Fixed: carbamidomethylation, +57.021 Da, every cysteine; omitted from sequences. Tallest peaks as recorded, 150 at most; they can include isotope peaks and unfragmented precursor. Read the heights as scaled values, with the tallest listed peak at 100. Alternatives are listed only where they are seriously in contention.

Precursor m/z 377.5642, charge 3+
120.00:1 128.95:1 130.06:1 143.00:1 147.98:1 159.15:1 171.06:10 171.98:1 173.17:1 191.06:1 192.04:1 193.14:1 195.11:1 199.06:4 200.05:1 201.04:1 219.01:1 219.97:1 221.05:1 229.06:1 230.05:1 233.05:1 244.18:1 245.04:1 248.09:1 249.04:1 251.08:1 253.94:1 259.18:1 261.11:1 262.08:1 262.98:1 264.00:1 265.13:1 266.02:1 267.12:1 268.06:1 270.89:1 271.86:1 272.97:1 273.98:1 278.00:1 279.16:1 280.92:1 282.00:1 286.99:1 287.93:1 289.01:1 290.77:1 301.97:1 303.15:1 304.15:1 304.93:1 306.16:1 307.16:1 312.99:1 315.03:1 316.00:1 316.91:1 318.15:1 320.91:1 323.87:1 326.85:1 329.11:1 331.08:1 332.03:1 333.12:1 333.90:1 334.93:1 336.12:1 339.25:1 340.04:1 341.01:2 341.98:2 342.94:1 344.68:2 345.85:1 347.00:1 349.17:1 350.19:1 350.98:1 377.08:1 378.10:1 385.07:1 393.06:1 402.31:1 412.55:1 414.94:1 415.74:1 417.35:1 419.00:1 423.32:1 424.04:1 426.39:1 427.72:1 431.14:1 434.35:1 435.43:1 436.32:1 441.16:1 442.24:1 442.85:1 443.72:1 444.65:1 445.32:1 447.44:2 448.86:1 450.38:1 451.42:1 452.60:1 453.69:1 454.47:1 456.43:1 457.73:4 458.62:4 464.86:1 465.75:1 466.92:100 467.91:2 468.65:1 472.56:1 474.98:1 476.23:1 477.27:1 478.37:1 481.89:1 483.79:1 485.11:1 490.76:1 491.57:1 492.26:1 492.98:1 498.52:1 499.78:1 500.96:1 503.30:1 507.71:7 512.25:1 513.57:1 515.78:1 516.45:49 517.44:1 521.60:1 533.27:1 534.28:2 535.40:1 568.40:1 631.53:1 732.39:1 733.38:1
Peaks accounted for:
171.06	a2
199.06	b2
457.73	y8-H2O 2+
466.92	y8 2+
516.45	y9 2+
Putative IDs:
1) VVSLTKKINE: fairly high
Modified residues: none; Chemical formula: C50H91N13O16; Calculated mass: 1129.6707 Da; Backbone bonds with an ion: 2 of 9; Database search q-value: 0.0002; Taxon: Schizosaccharomyces pombe; Neutral mass: 1129.671 Da

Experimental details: The origin of the sample is Schizosaccharomyces pombe OY26. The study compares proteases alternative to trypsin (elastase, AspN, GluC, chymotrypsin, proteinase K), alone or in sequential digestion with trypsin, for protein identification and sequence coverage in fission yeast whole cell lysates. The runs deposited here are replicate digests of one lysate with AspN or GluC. Sample details: strain: oy26; material: whole cell lysate; extract: in-gel digest with GluC. The proteins were cleaved with Glu-C. Instrument: LTQ Orbitrap Elite; fragmentation: CID. Low-resolution MS/MS; allow 0.5 m/z on fragment masses.